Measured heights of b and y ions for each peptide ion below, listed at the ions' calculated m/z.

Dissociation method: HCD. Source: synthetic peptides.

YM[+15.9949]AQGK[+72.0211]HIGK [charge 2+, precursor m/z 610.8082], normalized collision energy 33
147.113 132 y1
204.134 332 y2
311.106 425 b2
317.218 173 y3
382.143 121 b3
420.240 21 y7²⁺
452.703 28 b7²⁺
454.277 237 y4
455.759 70 y8²⁺
510.202 31 b4
529.277 139 y9²⁺
654.393 57 y5
711.415 435 y6
767.339 16 b6
839.473 163 y7
904.398 71 b7
910.510 999 y8
1017.482 46 b8
1057.546 53 y9
1074.504 12 b9

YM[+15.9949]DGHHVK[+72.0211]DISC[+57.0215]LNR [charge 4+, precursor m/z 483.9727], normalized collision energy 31
175.119 358 y1
201.627 26 y3²⁺
281.642 213 y4²⁺
289.162 585 y2
310.610 8 b5²⁺
311.106 80 b2
352.824 13 b8³⁺
379.140 32 b6²⁺
381.700 3 y6²⁺
391.166 138 b9³⁺
402.246 687 y3
426.133 25 b3
428.674 12 b7²⁺
457.871 39 b11³⁺
511.215 4 b12³⁺
528.732 202 b8²⁺
562.277 7 y4
586.245 999 b9²⁺
620.213 18 b5
642.788 127 b10²⁺
686.304 85 b11²⁺
757.272 114 b6
856.341 120 b7
877.420 31 y7
1056.457 9 b8
1077.536 2 y8
1171.484 58 b9
1371.600 5 b11

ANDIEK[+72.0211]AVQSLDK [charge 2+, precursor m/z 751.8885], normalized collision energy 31
147.113 189 y1
186.087 341 b2
262.140 179 y2
301.114 999 b3
375.224 111 y3
414.198 169 b4
462.256 311 y4
480.772 18 y8²⁺
590.314 329 y5
601.835 65 y10²⁺
689.383 270 y6
760.420 313 y7
814.394 88 b7
913.463 37 b8
960.536 389 y8
1089.579 570 y9
1202.663 112 y10
1317.690 115 y11

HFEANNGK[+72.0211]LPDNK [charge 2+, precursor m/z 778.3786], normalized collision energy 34
147.113 244 y1
261.156 645 y2
285.135 536 b2
376.183 85 y3
414.177 90 b3
473.235 999 y4
485.214 80 b4
586.320 201 y5
599.257 94 b5
713.300 53 b6
770.322 133 b7
843.457 65 y7
957.500 53 y8
970.438 468 b8
1071.543 57 y9
1083.522 419 b9
1142.580 97 y10
1271.623 158 y11
1295.601 60 b11
1418.691 118 y12